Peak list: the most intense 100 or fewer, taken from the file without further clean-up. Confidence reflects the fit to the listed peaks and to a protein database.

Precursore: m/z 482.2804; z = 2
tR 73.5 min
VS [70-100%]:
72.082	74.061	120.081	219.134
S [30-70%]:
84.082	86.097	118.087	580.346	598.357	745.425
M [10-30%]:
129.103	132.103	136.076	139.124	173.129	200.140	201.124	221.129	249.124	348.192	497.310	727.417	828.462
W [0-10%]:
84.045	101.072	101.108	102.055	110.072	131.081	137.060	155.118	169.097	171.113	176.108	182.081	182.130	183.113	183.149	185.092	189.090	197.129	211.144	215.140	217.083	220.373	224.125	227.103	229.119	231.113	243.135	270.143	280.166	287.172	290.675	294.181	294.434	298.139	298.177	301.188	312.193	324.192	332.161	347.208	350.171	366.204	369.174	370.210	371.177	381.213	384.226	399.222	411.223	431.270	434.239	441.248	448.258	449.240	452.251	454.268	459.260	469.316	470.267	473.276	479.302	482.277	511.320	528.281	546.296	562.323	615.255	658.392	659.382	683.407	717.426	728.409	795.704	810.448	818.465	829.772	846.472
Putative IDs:
1. KASPLTFTV (confidence 0.99)
Elemental formula: C45H74N10O13 | Calculated monoisotopic mass: 962.5437 Da | Matched intensity: 81% | Bonds covered: 7 of 8 | Protein: DNA polymerase alpha catalytic subunit (POLA1, P09884) | Residues: 1316-1324 | Neutral mass: 962.546 Da
Identified fragments:
y1: 118.087
y2: 219.134
y3: 366.204
b2: 200.140
b3: 287.172
b4: 384.226
b5: 497.310
b6: 598.357
b7: 745.425
b8: 846.472
y2-H2O: 201.124
y3-H2O: 348.192
y4-H2O: 449.240
y5-H2O: 562.323
y6-H2O: 659.382
b2-H2O: 182.130
b2-NH3: 183.113
b3-NH3: 270.143
b5-H2O: 479.302
b6-H2O: 580.346
b6-H2O^2: 290.675
b7-H2O: 727.417
b8-H2O: 828.462
a1: 101.108
a5: 469.316
precursor-H2O^2: 473.276
precursor^2: 482.277
internal PL-CO: 183.149
internal SP: 185.092
internal LT-H2O: 197.129
internal PL: 211.144
internal LT: 215.140
internal TF-CO: 221.129
internal TF-H2O: 231.113
internal TF: 249.124
internal SPL-H2O: 280.166
internal PLT-H2O: 294.181
internal SPL: 298.177
internal PLT: 312.193
internal TFT-H2O: 332.161
internal TFT: 350.171
internal SPLT: 399.222
internal PLTF: 459.260
immonium V: 72.082
immonium T: 74.061
immonium K-NH3: 84.082
immonium L/I: 86.097
immonium F: 120.081

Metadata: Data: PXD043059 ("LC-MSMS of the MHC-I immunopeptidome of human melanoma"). Sample origin: Homo sapiens. Experimental condition: extract: MHC class I immunoprecipitated peptides. Data were acquired on peptides that had not been treated with a protease. Recorded on orbitrap.